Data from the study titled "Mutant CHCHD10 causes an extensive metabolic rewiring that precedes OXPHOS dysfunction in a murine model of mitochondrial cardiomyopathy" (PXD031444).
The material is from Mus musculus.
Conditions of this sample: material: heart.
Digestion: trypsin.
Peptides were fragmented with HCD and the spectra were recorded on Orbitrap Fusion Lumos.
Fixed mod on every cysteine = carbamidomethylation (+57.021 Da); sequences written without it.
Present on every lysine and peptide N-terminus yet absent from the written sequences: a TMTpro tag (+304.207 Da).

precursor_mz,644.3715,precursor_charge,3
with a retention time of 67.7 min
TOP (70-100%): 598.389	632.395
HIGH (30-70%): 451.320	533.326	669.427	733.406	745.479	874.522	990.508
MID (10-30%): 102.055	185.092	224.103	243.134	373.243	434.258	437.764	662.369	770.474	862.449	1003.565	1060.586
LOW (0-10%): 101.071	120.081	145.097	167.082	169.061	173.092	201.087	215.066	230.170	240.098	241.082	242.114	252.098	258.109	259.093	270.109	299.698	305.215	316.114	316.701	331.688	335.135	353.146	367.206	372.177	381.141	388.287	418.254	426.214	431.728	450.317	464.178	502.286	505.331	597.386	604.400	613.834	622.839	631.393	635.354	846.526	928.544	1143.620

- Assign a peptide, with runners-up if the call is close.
  EVVLEEGTTAFK, 0.99

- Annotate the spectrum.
  102.055: Imm-E | 120.081: Imm-F | 145.097: TA-CO internal | 173.092: TA internal | 241.082: EE-H2O internal | 243.134: LE internal | 259.093: EE internal | 299.698: y2 2+ | 305.215: cleaved tag | 316.114: EEG internal | 372.177: LEE internal | 434.258: b1 | 451.320: y1 | 505.331: a2 | 533.326: b2 | 598.389: y2 | 604.400: a3 | 632.395: b3 | 669.427: y3 | 745.479: b4 | 770.474: y4 | 846.526: a5 | 874.522: b5 | 928.544: y6 | 1003.565: b6 | 1060.586: b7 | 1143.620: b8-H2O